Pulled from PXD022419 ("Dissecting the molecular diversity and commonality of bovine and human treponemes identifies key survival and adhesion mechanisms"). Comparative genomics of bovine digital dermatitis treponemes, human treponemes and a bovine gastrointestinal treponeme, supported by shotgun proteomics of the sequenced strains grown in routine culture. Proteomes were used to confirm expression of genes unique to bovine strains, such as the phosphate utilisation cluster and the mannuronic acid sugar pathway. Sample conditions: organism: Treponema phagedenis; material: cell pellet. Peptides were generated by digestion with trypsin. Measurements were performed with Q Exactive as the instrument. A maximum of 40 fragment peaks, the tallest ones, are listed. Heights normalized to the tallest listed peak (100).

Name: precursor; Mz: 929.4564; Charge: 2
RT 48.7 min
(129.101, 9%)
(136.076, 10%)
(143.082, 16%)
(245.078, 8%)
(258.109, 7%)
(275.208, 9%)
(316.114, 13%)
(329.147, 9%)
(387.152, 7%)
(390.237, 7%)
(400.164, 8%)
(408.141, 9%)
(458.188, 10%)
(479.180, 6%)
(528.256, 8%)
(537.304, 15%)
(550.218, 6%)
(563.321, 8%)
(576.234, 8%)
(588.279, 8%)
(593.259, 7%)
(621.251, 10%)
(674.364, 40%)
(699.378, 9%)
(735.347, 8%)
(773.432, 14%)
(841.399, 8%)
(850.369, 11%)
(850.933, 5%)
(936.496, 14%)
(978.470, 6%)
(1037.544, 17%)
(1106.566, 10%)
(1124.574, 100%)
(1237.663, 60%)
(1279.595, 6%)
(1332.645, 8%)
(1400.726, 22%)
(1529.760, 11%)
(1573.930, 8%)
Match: AAADEYISTYVHFDKK
Assignment confidence: near certain, 99%
Alternatives: none
Calculated monoisotopic mass: 1856.8945 Da; Matched intensity: 82%; Protein: Elongation factor Ts (tsf, A0A0B7GS02); Observed mass: 1856.898 Da
Matched peaks:
* 129.101 = y1-H2O
* 136.076 = immonium Y
* 143.082 = b2
* 245.078 = int. DE
* 258.109 = int. AAD
* 275.208 = y2
* 316.114 = int. ADE
* 329.147 = b4
* 387.152 = int. AADE
* 390.237 = y3
* 400.164 = int. HFD
* 408.141 = int. DEY
* 458.188 = b5
* 479.180 = int. ADEY
* 528.256 = int. HFDK
* 537.304 = y4
* 593.259 = a6
* 621.251 = b6
* 674.364 = y5
* 773.432 = y6
* 936.496 = y7
* 1037.544 = y8
* 1106.566 = y9-H2O
* 1124.574 = y9
* 1237.663 = y10
* 1400.726 = y11
* 1529.760 = y12